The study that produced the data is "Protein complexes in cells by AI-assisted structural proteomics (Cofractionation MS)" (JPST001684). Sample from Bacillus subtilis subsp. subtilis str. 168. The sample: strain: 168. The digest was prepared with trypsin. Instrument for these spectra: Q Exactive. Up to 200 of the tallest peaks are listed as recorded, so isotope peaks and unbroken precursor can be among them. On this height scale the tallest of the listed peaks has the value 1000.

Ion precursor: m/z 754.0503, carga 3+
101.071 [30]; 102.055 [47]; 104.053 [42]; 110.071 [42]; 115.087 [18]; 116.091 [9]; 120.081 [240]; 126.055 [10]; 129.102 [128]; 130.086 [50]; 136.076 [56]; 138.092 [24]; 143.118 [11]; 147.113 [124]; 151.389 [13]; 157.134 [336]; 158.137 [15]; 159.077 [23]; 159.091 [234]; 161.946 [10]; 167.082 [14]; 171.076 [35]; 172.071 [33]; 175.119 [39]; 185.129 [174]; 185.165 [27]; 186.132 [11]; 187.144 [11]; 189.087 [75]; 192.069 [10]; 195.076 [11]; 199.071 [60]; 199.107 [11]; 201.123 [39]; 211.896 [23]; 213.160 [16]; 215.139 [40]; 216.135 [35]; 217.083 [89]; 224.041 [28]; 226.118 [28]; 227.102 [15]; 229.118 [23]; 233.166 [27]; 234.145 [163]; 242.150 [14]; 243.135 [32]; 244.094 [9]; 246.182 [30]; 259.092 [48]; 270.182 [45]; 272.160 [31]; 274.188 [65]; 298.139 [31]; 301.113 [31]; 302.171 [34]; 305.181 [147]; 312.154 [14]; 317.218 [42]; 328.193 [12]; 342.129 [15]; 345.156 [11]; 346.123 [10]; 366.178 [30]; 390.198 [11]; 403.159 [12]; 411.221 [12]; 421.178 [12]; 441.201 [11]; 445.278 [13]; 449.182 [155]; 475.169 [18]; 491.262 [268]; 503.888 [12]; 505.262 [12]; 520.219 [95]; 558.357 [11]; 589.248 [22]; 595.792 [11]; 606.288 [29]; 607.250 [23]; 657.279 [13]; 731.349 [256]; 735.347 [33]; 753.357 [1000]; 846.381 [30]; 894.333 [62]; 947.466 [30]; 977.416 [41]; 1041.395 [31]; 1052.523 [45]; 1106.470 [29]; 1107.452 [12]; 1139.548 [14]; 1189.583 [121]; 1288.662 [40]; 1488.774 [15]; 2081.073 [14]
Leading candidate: LASEEELSLVHTDDYIQAVK
Reliability: 0.99
Alternatives: none
Mods: none
Elemental formula: C99H158N24O36
Error: +0.9 ppm
Matched intensity: 25%
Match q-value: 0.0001
Peaks accounted for: 147.113 [y1 +K], 246.182 [y2 +V], 317.218 [y3 +A], 445.278 [y4 +Q], 558.357 [y5 +I], 1052.523 [y9], 1189.583 [y10 +H], 1288.662 [y11 +V], 1488.774 [y13 +SL], 185.129 [b2 +LA], 272.160 [b3 +S], 129.102 [y1-H2O], 130.086 [y1-NH3], 157.134 [a2], 346.123 [internal SEE], 475.169 [internal SEEE], 101.071 [immonium Q], 102.055 [immonium E], 110.071 [immonium H], 136.076 [immonium Y], 158.137 [a2 13C], 186.132 [b2 13C]